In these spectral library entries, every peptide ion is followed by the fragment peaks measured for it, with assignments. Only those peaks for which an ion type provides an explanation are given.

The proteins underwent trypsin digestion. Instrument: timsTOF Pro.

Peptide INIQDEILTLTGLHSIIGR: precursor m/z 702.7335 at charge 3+
355.123   362 [internal QDE-H2O], 356.192   256 [internal NIQ], 358.160   283 [internal DEI], 373.135   409 [internal QDE], 486.221   472 [internal IQDE],
545.346   339 [y5], 640.888   476 [y12^2+], 682.397   500 [y6], 697.064   555 [precursor-NH3^3+], 852.500   756 [y8],
940.030   244 [y17^2+], 953.548   917 [y9], 1066.626   784 [y10], 1167.682   295 [y11], 1168.675   358 [y11 iso1],
1280.767   335 [y12], 1637.913   1000 [y15]
Probability correct: 0.99

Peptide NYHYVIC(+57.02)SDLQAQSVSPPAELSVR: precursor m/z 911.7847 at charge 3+
576.742   70 [b9^2+], 626.333   35 [y12-H2O^2+], 635.341   100 [y12^2+], 677.310   111 [b5], 771.435   104 [y7],
790.384   121 [b6], 868.486   1000 [y8], 889.910   35 [b15^2+], 950.415   26 [b7], 955.518   705 [y9],
1054.587   176 [y10], 1141.620   185 [y11], 1152.479   64 [b9], 1265.559   168 [b10], 1393.618   321 [b11],
1464.655   371 [b12], 1592.716   200 [b13], 1661.734   405 [b14-H2O], 1679.742   265 [b14], 1760.804   325 [b15-H2O],
1847.830   129 [b16-H2O], 1865.838   227 [b16], 2733.334   174 [precursor]
Probability correct: 0.99

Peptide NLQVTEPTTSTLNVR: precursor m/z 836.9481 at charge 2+
356.191   188 [b3], 388.235   35 [y3], 455.260   153 [b4], 501.310   39 [y4], 538.297   56 [b5-H2O],
539.281   58 [b5-NH3], 556.308   89 [b5], 602.359   46 [y5], 667.346   61 [b6-H2O], 668.325   127 [b6-NH3],
685.351   79 [b6], 689.388   63 [y6], 891.488   64 [y8], 988.539   1000 [y9], 1117.585   252 [y10],
1218.630   328 [y11], 1317.702   172 [y12], 1427.745   85 [y13-H2O]
Probability correct: 0.99

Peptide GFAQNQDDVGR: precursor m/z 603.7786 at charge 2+
232.138   129 [y2], 331.204   202 [y3], 336.156   62 [y6-H2O^2+], 442.204   83 [internal AQNQ], 446.231   321 [y4],
561.260   540 [y5], 671.304   150 [y6-H2O], 672.295   129 [y6-NH3], 689.321   579 [y6], 786.340   279 [y7-NH3],
803.362   1000 [y7], 914.396   402 [y8-NH3], 931.422   443 [y8], 1002.454   533 [y9]
Probability correct: 0.99

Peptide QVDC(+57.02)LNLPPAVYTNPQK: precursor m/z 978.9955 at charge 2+
276.063   33 [internal DC(+57.02)], 372.222   74 [y3], 486.164   79 [b4-NH3], 503.192   31 [b4], 599.244   97 [b5-NH3],
616.272   257 [b5], 713.291   110 [b6-NH3], 730.315   258 [b6], 750.376   372 [y6], 807.926   50 [y14^2+],
815.408   53 [a7], 825.385   32 [b7-H2O], 826.367   466 [b7-NH3], 843.397   495 [b7], 849.442   70 [y7],
940.454   48 [b8], 970.491   152 [precursor-NH3^2+], 1017.538   134 [y9], 1114.583   1000 [y10], 1341.709   43 [y12],
1956.979   634 [precursor]
Probability correct: 0.99